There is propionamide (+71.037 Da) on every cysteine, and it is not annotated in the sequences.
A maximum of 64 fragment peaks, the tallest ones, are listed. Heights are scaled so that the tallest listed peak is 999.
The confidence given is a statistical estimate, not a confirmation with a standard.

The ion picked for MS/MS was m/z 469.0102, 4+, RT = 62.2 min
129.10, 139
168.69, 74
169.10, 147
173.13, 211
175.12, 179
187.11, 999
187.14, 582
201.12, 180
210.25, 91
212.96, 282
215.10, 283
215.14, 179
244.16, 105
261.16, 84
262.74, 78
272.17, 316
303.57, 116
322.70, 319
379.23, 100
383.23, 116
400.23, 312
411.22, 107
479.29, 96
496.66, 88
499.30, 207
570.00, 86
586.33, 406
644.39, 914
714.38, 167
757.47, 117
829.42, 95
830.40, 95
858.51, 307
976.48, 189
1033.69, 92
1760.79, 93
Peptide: VDGSGQTAVTVTLPFRPK [strong, 90%]
Mods: none
Formula: C83H137N23O26
Cleavages seen: 6 of 17
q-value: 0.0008
Organism: Bos taurus
Residues whose order the peaks leave open: V1-D2, G3-T10, P14-R16, P17-K18
Fragment annotation:
  244.16 y2
  644.39 y5
  322.70 y5++
  757.47 y6
  379.23 y6++
  858.51 y7
  479.29 y8++
  215.10 b2
  129.10 y1-H2O
  187.11 a2
  173.13 int. VT-CO
  187.14 int. TL-CO
  201.12 int. VT
  215.14 int. TL
Apparently also in the isolation window: DVTIFDQSVQPR (3+, m/z 468.91): y1 175.12, y2 272.17, y3 400.23, y4 499.30, y5 586.33, y6 714.38, y8 976.48

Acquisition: The sample derives from Bos taurus. Sample conditions: strain: German Holstein; material: kidney cortex and medulla; medium: total mixed ration, 15% crude protein. Enzymatic digestion was performed using trypsin. Acquired on Q Exactive HF.